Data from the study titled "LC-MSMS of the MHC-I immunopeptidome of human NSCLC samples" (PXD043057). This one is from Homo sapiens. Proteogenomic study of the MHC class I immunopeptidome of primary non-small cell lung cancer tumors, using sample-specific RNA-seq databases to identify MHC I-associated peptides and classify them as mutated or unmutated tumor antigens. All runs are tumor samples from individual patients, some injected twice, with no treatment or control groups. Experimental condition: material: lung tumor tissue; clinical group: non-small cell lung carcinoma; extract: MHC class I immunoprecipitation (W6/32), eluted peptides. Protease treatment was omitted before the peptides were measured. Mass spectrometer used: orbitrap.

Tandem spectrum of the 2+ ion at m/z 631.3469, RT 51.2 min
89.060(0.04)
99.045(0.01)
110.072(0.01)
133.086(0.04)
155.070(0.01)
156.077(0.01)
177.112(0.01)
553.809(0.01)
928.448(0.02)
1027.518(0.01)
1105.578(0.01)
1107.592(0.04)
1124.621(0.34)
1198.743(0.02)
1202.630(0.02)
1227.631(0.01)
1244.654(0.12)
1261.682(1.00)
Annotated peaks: H immonium (110.07); y1 (156.08); b8^2+ (553.81); y8 (1105.58); precursor (1261.68)
Interpretation: RLYERLFQH (prob. 90%)
Modifications: none
Mass error: +5.2 ppm
Bond coverage: 2 of 8
Precursor neutral mass: 1260.679 Da